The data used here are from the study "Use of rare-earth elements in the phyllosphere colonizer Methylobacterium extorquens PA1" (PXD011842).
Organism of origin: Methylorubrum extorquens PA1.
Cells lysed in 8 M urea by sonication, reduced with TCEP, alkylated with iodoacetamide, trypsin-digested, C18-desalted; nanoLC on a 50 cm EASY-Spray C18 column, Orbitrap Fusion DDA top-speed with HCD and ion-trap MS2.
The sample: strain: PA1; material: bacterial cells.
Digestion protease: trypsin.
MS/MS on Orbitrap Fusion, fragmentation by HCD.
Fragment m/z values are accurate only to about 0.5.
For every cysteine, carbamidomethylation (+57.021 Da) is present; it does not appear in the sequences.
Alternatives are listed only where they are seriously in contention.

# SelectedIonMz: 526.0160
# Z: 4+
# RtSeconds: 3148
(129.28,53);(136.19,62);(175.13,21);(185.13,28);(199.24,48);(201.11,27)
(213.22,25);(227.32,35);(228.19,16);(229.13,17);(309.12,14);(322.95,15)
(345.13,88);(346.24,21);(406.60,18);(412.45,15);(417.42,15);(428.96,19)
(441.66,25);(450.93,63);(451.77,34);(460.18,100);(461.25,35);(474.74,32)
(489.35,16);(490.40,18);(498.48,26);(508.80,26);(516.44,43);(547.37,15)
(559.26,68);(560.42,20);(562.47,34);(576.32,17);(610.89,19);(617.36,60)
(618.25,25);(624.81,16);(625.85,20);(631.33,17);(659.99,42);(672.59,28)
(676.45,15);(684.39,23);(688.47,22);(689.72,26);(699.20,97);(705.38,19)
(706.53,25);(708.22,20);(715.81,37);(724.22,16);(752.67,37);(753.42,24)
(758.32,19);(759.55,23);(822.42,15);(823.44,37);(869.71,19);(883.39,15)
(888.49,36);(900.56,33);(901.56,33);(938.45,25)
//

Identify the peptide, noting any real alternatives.
SKFDNLYGCKESLVDGIR (prob. 0.99)

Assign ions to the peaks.
136.19 immonium Y, 175.13 y1, 345.13 y3, 460.18 y4, 461.25 y4 isotope, 508.80 y9 2+, 559.26 y5, 560.42 y5 isotope, 617.36 y11 2+, 699.20 y12 2+, 705.38 b6, 715.81 b12 2+, 888.49 y8

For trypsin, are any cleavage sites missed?
2 found, after K2 and K10.